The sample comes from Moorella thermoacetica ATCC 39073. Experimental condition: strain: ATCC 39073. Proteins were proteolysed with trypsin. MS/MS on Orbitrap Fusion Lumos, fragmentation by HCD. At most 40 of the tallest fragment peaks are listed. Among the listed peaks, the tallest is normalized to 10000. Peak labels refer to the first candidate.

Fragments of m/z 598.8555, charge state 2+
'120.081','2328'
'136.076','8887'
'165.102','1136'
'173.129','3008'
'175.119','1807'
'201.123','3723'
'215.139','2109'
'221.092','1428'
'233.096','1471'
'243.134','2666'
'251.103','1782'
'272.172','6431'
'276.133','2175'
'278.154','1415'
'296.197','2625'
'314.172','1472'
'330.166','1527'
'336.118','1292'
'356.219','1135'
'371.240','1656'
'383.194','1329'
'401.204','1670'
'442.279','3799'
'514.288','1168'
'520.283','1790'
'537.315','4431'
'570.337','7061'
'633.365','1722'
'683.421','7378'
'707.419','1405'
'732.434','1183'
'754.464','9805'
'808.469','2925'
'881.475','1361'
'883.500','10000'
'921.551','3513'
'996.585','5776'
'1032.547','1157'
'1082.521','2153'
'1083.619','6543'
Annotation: 173.129 (a2), 175.119 (y1), 201.123 (b2), 215.139 (int. LE-CO), 243.134 (int. LE), 272.172 (y2), 296.197 (b3-H2O), 314.172 (int. LEA), 330.166 (int. SLE), 371.240 (y3), 401.204 (int. SLEA), 442.279 (y4), 514.288 (b5), 570.337 (y5), 683.421 (y6), 754.464 (y7), 883.500 (y8), 996.585 (y9), 1083.619 (y10)
Candidate: ISLEALQAVPR
P(correct): 99%
Modified residues: none
Elemental formula: C53H93N15O16
Backbone bonds with an ion: 10 of 10
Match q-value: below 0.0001